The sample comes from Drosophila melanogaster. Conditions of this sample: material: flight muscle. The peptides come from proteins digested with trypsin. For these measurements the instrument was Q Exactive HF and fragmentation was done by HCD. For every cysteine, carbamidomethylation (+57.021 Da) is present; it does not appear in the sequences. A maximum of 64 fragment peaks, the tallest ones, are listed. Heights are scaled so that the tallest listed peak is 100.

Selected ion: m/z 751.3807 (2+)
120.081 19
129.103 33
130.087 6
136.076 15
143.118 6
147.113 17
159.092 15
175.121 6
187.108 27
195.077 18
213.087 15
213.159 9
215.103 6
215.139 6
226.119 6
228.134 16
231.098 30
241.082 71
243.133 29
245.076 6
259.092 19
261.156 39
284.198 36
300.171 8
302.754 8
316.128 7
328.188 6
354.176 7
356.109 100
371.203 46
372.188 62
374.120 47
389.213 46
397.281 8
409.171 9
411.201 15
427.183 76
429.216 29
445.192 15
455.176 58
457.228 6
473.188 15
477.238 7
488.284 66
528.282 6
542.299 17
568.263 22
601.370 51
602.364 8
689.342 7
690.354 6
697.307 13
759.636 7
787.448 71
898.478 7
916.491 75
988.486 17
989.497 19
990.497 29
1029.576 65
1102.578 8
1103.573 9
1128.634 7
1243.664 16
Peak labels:
147.113  y1
261.156  y2
389.213  y3
488.284  y4
601.370  y5
787.448  y6
916.491  y7
1029.576  y8
1128.634  y9
1243.664  y10
259.092  b2
374.120  b3
473.188  b4
129.103  y1-H2O
130.087  y1-NH3
371.203  y3-H2O
372.188  y3-NH3
898.478  y7-H2O
241.082  b2-H2O
356.109  b3-H2O
455.176  b4-H2O
568.263  b5-H2O
697.307  b6-H2O
231.098  a2
445.192  a4
187.108  int DV-CO
213.159  int VL
215.103  int DV
215.139  int LE-CO
228.134  int VQ
243.133  int LE
245.076  int ED
300.171  int WL
316.128  int EW
328.188  int DVL
411.201  int LEW-H2O
429.216  int LEW
457.228  int EDVL
528.282  int VLEW
542.299  int LEWL
159.092  W immonium
Call: EEDVLEWLVQNK (prob. 0.99)
Modifications: none | Cleavages seen: 10 of 11 | Protein: Hulk, isoform F (hlk, E1JGY6) | Protein's organism: Drosophila melanogaster | Observed mass: 1500.747 Da | Order not fixed by the main ion series: none